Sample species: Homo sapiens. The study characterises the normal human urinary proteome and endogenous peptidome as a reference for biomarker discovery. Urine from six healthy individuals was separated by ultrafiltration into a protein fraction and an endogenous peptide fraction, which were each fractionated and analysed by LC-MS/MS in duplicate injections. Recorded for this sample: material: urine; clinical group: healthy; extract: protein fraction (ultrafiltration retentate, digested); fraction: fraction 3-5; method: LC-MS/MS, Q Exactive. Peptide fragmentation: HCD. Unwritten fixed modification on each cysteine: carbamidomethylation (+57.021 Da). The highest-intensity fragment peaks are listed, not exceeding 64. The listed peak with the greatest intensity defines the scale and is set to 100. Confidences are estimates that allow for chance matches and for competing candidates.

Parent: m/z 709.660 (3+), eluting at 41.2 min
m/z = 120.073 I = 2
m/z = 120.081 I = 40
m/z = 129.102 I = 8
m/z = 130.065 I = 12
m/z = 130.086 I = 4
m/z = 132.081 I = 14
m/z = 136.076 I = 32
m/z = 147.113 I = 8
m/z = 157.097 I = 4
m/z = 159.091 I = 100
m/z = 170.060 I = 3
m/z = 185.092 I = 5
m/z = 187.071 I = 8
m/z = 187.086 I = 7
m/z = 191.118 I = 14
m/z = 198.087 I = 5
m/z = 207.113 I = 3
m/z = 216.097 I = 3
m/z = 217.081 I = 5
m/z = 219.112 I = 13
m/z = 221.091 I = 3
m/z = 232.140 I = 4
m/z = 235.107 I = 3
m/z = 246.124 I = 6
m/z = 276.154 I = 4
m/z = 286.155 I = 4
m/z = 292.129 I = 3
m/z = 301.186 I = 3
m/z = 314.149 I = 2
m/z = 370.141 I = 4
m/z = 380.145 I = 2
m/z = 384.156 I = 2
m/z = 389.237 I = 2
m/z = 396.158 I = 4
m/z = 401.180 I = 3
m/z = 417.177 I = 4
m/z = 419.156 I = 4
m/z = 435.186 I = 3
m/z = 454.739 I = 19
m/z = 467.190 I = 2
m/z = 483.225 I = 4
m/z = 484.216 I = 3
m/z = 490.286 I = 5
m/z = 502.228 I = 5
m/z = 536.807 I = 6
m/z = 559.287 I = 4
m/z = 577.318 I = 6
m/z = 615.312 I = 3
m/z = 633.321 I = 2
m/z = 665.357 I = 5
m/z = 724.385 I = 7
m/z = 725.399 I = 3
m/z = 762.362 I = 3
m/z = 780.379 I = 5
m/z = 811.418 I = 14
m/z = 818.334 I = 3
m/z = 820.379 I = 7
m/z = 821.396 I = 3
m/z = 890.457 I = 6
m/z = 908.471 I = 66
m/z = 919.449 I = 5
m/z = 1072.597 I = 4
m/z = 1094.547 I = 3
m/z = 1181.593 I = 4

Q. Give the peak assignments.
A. y1 +K at 147.113, y2 +E at 276.154, y3 +L at 389.237, y4 +T at 490.286, y5 +S at 577.318, y6 +F at 724.385, y7 +S at 811.418, y8 +P at 908.471, y8^2+ at 454.739, y9 +W at 1094.547, b2 +FA at 219.112, b4 +SE at 435.186, b7 +YGY at 818.334, y1-18 at 129.102, y1-17 at 130.086, y8-18 at 890.457, b4-18 at 417.177, a2 at 191.118, int(PS-28) at 157.097, int(PS) at 185.092, int(QS-18) at 198.087, int(SF-28) at 207.113, int(QS) at 216.097, int(SE) at 217.081, int(YG) at 221.091, int(SF) at 235.107, int(YQ) at 292.129, int(SEY) at 380.145, int(YGY) at 384.156, int(PSFSTL) at 633.321, F immonium at 120.081, Y immonium at 136.076, W immonium at 159.091

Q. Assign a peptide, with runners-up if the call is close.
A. FASEYGYQSWPSFSTLEK (prob. 0.99)

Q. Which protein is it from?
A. Beta-mannosidase (MANBA, O00462), residues 551 to 568.